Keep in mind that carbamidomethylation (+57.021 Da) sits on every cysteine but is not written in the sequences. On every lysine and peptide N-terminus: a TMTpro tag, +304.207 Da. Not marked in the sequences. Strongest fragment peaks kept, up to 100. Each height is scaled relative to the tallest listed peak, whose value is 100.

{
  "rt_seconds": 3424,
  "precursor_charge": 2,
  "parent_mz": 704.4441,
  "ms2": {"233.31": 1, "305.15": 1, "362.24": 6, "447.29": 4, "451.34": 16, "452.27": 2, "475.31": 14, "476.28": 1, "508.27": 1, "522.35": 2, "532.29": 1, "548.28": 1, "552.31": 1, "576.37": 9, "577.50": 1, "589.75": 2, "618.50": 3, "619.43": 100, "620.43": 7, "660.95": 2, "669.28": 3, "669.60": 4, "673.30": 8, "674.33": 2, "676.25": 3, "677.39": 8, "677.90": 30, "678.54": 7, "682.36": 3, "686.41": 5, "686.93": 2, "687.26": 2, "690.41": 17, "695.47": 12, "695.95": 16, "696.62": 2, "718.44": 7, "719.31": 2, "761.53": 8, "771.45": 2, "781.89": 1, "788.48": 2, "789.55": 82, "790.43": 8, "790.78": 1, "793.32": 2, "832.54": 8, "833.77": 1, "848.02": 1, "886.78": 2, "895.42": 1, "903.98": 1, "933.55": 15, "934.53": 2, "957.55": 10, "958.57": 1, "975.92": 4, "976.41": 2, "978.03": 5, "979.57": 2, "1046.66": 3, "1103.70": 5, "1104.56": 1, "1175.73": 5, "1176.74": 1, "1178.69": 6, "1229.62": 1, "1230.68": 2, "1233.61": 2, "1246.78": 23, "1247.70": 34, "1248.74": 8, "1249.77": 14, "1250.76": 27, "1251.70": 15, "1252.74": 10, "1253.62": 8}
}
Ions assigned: {"y_1 +K": 451.34, "y_2 +A": 522.35, "y_3 +P": 619.43, "y_4 +V": 718.44, "y_5 +N": 832.54, "y_6 +T": 933.55, "y_7 +I": 1046.66, "b_1 +G": 362.24, "b_2 +I": 475.31, "b_3 +T": 576.37, "b_4 +N": 690.41, "b_5 +V": 789.55, "b_7 +PA": 957.55, "b_4-NH3": 673.30, "a_2": 447.29, "a_5": 761.53, "precursor-H2O^2+": 695.47, "y_1 iso1": 452.27, "b_2 iso1": 476.28, "b_3 iso1": 577.50, "y_3 iso1": 620.43, "b_4-NH3 iso1": 674.33, "y_4 iso1": 719.31, "b_5 iso1": 790.43, "y_6 iso1": 934.53, "b_7 iso1": 958.57}
Interpretation: GITNVPAK (0.99)
Modifications: only the fixed ones; Molecular formula: C51[13C]14H112N12[15N]4O17; Calculated mass: 1406.8742 Da; Error: -0.4 ppm; Share of listed intensity explained: 55%; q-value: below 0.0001; Source protein: Secreted protein (KY5_5677c, A0A291QGY2); Protein positions: 39-46; Organism: Streptomyces formicae

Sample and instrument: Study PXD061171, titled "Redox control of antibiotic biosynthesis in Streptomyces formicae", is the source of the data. The origin of the sample is Streptomyces formicae. The sample: material: whole-cell biomass; medium: SFM agar; time: 5 days growth. Enzyme used for proteolysis: trypsin. The instrument in this experiment was Orbitrap Eclipse; ions were fragmented by CID. Fragments were measured at unit resolution, so match them within 0.5 m/z.